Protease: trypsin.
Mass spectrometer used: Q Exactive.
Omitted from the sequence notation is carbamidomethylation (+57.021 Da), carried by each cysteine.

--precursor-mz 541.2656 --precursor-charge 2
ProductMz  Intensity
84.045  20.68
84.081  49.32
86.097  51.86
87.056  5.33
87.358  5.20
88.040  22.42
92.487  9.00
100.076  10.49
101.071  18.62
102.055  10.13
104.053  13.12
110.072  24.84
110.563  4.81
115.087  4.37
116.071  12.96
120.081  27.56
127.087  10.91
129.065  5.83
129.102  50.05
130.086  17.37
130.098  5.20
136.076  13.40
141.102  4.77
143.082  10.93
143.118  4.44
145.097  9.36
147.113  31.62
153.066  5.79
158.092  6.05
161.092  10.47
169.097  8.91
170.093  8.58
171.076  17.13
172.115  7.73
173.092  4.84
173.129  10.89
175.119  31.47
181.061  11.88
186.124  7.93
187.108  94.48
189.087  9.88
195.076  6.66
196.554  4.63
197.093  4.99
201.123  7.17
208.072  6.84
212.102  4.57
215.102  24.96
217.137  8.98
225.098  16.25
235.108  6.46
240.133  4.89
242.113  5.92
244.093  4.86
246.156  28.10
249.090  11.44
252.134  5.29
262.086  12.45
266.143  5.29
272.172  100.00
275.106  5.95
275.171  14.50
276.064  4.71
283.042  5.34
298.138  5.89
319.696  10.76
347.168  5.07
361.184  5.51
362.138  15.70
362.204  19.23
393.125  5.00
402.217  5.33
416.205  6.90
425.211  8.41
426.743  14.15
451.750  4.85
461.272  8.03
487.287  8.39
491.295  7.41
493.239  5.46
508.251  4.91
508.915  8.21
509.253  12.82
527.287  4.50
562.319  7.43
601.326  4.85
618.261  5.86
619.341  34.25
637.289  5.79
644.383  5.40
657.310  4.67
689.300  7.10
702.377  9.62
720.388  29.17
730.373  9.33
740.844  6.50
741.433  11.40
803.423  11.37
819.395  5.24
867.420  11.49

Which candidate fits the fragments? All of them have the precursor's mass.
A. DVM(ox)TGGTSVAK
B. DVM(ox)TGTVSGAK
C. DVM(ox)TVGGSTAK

Candidate B: DVM(ox)TGTVSGAK.

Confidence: high, 99%
Peak identities:
m/z 84.081: imm. K-NH3
m/z 88.040: a1
m/z 104.053: imm. M
m/z 129.102: y1-H2O
m/z 130.086: y1-NH3
m/z 147.113: y1
m/z 187.108: a2
m/z 197.093: b2-H2O
m/z 201.123: y2-NH3
m/z 215.102: b2
m/z 275.171: y3
m/z 298.138: b3-CH4SO
m/z 362.138: b3
m/z 362.204: y4
m/z 425.211: y9-H2O 2+
m/z 461.272: y5
m/z 562.319: y6
m/z 601.326: y7-H2O
m/z 619.341: y7
m/z 702.377: y8-H2O
m/z 720.388: y8
m/z 803.423: y9-CH4SO
m/z 867.420: y9